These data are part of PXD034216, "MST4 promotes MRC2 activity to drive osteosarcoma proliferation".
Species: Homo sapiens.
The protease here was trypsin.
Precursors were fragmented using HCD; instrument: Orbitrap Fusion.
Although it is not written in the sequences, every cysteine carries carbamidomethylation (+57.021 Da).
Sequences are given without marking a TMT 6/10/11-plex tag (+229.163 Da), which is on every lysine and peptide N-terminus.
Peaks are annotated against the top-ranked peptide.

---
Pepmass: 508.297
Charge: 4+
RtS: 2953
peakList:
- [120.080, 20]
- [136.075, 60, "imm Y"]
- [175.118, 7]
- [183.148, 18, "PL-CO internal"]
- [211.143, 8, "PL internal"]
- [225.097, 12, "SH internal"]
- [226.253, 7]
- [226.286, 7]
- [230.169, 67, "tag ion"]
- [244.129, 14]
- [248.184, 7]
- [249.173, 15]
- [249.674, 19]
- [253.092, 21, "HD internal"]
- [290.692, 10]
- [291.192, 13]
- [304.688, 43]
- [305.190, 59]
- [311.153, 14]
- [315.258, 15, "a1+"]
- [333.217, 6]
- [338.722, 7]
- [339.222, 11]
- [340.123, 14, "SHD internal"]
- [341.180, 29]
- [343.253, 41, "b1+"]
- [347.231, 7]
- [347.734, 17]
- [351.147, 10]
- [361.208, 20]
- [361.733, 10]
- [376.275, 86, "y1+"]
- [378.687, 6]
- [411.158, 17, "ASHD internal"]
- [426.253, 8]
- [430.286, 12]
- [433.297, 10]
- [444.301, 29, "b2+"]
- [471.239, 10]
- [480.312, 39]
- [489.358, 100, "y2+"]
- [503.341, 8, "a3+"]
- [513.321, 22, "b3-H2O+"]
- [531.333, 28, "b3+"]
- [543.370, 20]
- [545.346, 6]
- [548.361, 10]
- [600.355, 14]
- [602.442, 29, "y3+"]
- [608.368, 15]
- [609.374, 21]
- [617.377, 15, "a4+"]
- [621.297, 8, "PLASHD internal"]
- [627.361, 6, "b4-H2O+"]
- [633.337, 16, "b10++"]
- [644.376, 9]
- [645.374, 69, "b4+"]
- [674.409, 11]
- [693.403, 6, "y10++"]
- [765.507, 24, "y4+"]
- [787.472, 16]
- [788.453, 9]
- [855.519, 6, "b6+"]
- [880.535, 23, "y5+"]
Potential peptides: {"LTSNPLASHDYILK": "99%"}
Molecular formula: C87[13C]8H154N20[15N]2O26; Intensity explained: 57%; Cleavages seen: 10 of 13; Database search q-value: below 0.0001; Organism: Homo sapiens; Neutral mass: 2029.159 Da; Order not fixed by the main ion series: P5-L6, A7-H9